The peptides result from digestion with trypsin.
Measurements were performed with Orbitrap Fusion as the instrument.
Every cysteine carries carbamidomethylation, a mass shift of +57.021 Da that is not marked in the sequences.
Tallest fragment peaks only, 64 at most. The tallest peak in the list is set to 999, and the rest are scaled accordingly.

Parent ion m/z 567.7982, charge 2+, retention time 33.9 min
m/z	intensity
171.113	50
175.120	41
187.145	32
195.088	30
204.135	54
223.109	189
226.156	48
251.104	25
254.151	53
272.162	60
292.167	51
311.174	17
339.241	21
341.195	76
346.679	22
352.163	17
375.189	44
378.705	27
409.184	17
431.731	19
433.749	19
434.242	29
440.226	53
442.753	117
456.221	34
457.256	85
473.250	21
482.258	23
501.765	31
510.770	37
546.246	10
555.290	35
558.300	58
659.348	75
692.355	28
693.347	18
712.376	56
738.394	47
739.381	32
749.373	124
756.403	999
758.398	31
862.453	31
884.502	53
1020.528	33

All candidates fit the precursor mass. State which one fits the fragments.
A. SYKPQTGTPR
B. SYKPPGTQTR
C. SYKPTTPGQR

C (SYKPTTPGQR).

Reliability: 99%
Annotated peaks:
- 175.120: y1
- 457.256: y4
- 558.300: y5
- 659.348: y6
- 756.403: y7
- 378.705: y7++
- 884.502: y8
- 442.753: y8++
- 251.104: b2
- 440.226: y4-NH3
- 738.394: y7-H2O
- 739.381: y7-NH3
- 433.749: y8-H2O++
- 434.242: y8-NH3++
- 223.109: a2
- 226.156: internal KP
- 292.167: internal YK